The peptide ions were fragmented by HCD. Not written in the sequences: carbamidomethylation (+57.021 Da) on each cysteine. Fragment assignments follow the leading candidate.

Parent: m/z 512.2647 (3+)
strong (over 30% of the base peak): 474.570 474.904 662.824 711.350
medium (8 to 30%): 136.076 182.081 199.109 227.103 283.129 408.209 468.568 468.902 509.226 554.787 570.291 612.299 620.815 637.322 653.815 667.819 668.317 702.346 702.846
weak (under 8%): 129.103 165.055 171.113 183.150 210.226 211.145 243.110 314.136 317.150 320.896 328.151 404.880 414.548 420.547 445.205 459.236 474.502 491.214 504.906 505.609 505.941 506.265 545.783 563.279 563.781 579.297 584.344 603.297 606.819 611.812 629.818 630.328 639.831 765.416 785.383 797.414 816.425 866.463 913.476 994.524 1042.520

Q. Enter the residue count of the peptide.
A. It has 13 residues.

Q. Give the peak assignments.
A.
y1 +Y	182.081
y2 +T	283.129
y4 +PE	509.226
y5 +K	637.322
y6 +K	765.416
y7 +T	866.463
y8 +Q	994.524
y9++ +N	554.787
y10++ +D	612.299
y11++ +T	662.824
y12++ +P	711.350
y12+++	474.570
b2 +LP	211.145
y4-H2O	491.214
y9-H2O++	545.783
y10-H2O++	603.297
y11-H2O++	653.815
y12-H2O++	702.346
a2	183.150
precursor-H2O+++	506.265
int PT-CO	171.113
int PT	199.109
int PE	227.103
int NQ	243.110
int PTD	314.136
int PET	328.151
Imm-Y	136.076
y12+++ isotope	474.904
y12-H2O++ isotope	702.846

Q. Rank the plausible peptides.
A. {"LPTDNQTKKPETY": 0.99}